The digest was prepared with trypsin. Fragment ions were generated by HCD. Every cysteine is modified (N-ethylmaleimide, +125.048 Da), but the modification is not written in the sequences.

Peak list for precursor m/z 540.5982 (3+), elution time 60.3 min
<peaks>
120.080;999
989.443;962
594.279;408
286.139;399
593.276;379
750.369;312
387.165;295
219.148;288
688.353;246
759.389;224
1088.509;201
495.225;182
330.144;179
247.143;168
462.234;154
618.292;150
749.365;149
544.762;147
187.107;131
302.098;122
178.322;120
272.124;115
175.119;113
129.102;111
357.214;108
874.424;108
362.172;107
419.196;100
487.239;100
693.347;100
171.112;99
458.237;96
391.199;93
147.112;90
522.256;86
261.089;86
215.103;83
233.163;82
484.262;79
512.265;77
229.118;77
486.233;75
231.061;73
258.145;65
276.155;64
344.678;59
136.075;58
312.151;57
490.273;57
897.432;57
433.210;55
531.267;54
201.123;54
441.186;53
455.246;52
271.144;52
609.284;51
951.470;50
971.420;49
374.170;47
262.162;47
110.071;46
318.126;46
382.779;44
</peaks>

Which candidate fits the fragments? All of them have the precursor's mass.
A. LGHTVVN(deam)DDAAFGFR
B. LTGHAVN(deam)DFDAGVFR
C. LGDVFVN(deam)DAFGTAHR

LGDVFVN(deam)DAFGTAHR, choice C. Matches (b and y ions) = 2 for A, 1 for B and 14 for C.

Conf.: almost certain
Ions assigned: 110.071 immonium H, 120.080 immonium F, 171.112 b2, 175.119 y1, 187.107 internal DV-CO, 215.103 internal DV, 219.148 internal VF-CO, 231.061 internal N(deam)D, 247.143 internal VF, 258.145 a3, 271.144 y5++, 272.124 internal GDV, 286.139 b3, 302.098 internal N(deam)DA, 344.678 y6++, 362.172 internal DVF, 484.262 y4, 495.225 y9++, 544.762 y10++, 609.284 y11-H2O++, 618.292 y11++, 688.353 y6, 759.389 y7, 874.424 y8, 989.443 y9, 1088.509 y10